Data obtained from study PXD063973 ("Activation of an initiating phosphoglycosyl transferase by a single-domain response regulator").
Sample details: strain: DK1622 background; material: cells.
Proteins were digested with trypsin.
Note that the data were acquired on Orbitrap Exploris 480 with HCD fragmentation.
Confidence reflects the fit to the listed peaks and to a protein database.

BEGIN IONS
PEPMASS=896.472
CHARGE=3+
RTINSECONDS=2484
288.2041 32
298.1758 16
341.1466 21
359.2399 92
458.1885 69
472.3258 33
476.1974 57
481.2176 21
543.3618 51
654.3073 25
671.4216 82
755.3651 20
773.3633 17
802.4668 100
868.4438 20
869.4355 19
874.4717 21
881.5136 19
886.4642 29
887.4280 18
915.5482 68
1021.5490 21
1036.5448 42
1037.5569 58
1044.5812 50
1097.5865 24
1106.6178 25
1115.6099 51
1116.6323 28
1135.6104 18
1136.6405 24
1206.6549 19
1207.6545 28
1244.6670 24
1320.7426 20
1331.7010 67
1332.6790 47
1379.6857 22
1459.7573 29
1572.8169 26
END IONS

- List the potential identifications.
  {"TDTSAPVTITQIQSEAELMQALAIR": "near certain, 99%"}

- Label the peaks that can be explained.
  y2 = 288.2041 | PVT internal = 298.1758 | y3 = 359.2399 | b5-H2O = 458.1885 | y4 = 472.3258 | b5 = 476.1974 | y5 = 543.3618 | b7-H2O = 654.3073 | y6 = 671.4216 | b8-H2O = 755.3651 | b8 = 773.3633 | y7 = 802.4668 | b9-H2O = 868.4438 | b9 = 886.4642 | y8 = 915.5482 | y9 = 1044.5812 | y20-H2O^2 = 1097.5865 | y20^2 = 1106.6178 | y10 = 1115.6099 | y11 = 1244.6670 | y12 = 1331.7010 | y13 = 1459.7573 | y14 = 1572.8169

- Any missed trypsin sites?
  None.